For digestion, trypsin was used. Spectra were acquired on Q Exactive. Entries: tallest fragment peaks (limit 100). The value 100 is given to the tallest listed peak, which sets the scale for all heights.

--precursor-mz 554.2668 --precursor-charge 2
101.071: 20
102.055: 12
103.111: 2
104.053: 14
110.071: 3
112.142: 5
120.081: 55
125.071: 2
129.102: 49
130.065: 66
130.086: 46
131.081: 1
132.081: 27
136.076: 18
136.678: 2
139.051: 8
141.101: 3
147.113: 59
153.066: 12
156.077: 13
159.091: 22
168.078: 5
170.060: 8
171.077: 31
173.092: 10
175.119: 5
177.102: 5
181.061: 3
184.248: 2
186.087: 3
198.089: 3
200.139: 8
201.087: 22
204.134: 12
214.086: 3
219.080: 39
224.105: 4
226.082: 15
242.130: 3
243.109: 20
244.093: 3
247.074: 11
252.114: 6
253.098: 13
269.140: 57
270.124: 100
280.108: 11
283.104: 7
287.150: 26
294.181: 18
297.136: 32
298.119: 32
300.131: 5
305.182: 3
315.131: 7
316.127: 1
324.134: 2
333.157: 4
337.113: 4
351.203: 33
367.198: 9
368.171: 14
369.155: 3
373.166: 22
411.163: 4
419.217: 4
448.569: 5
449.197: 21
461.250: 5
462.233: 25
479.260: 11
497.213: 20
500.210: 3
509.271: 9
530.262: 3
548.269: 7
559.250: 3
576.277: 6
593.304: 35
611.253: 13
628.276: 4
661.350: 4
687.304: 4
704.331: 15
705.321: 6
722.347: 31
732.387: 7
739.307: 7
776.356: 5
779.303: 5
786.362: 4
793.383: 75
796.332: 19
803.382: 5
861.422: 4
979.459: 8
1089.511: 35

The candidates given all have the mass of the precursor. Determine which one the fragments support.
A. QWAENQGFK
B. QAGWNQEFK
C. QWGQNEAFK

QWAENQGFK, labeled A. b and y ions matched in the spectrum: 8 for A, 3 for B and 4 for C.

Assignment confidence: very high
What each peak is:
mz,ion
793.383,y7
147.113,y1
120.081,immonium F
129.102,y1-H2O
130.086,y1-NH3
593.304,y5
351.203,y3
297.136,b2-H2O
298.119,b2-NH3
722.347,y6
287.150,a2
462.233,y4-NH3
159.091,immonium W
201.087,internal-AE
101.071,a1
497.213,b4-H2O
243.109,internal-NQ
796.332,b7-H2O
294.181,y2
704.331,y6-H2O
226.082,internal-EN-H2O
368.171,b3-H2O
611.253,b5-H2O
102.055,immonium E
479.260,y4
173.092,internal-AE-CO
979.459,y8
315.131,internal-AEN
576.277,y5-NH3
705.321,y6-NH3
300.131,internal-NQG
461.250,y4-H2O
776.356,y7-NH3
333.157,internal-QGF
244.093,internal-EN
369.155,b3-NH3
186.087,internal-QG